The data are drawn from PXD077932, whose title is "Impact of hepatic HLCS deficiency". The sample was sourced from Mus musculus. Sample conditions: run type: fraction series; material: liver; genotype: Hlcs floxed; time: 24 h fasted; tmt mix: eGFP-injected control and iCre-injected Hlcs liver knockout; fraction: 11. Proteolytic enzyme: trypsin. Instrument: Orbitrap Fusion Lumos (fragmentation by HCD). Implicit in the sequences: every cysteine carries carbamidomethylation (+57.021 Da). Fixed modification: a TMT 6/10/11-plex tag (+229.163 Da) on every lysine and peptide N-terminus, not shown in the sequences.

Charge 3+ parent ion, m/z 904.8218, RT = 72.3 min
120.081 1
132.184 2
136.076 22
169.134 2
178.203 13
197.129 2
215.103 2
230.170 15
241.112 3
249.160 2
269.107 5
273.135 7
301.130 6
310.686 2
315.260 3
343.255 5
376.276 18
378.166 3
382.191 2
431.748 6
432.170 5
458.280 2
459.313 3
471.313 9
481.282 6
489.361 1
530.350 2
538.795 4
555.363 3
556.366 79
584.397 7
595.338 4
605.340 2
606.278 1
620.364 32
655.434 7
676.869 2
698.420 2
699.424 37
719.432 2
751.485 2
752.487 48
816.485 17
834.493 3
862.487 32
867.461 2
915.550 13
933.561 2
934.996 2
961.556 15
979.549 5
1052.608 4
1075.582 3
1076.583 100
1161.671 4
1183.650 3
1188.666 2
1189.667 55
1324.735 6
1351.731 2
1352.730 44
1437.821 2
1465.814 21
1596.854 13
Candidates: {"LQLDYVDLYIMHYPVPM(+15.99)K": "very strong"}
Formula: C122[13C]8H200N24[15N]2O32S2
Calculated mass: 2711.4472 Da
Mass error: -1.4 ppm
Intensity explained: 91%
Bonds covered: 16 of 17
Stretches of unproven order: P16-M17
Matched peaks: imm. Y 136.076, int(PV-CO) 169.134, int(PV) 197.129, int(VD) 215.103, whole tag 230.170, int(MH-CO) 241.112, int(MH) 269.107, int(HY-CO) 273.135, int(HY) 301.130, y3²⁺ 310.686, a1 315.260, b1 343.255, y1 376.276, int(DYV) 378.166, int(IMH) 382.191, int(MHY) 432.170, y2-CH4SO 459.313, b2 471.313, y3-CH4SO 556.366, b3 584.397, y3 620.364, y4-CH4SO 655.434, b4 699.424, y4 719.432, y5-CH4SO 752.487, y5 816.485, a5 834.493, b5 862.487, b12²⁺ 867.461, y6-CH4SO 915.550, a6 933.561, b6 961.556, y6 979.549, y7-CH4SO 1052.608, b7 1076.583, a8 1161.671, y8-CH4SO 1183.650, b8 1189.667, a9 1324.735, b9 1352.730, a10 1437.821, b10 1465.814, b11 1596.854